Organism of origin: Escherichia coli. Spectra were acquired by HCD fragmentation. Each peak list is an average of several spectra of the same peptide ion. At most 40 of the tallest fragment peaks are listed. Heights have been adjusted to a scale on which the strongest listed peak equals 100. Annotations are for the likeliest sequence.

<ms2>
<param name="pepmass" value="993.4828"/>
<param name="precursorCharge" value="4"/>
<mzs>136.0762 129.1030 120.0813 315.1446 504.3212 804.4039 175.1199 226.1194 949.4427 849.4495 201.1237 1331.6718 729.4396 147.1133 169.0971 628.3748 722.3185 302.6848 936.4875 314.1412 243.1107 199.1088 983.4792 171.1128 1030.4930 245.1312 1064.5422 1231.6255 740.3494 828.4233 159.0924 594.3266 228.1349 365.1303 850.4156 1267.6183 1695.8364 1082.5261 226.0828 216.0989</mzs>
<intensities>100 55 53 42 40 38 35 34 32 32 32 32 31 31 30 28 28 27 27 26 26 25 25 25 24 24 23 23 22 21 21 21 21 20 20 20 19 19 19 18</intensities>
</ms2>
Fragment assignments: y1 = 175.1199, y7 = 849.4495, y8 = 936.4875, y9 = 1064.5422, b7 = 804.4039, b9 = 1030.4930, F immonium = 120.0813, Y immonium = 136.0762
Assignment: RLDNFGTPEYNEPGSGGFVGDTLLVN[Deamidated]GVQSPYVEVSR
Confidence: weak, 50%
Not ruled out: RLDNFGTPEYN[Deamidated]EPGSGGFVGDTLLVNGVQSPYVEVSR (very weak, 10%); none of these (weak, 40%)
Too few site-determining ions to place the modification firmly.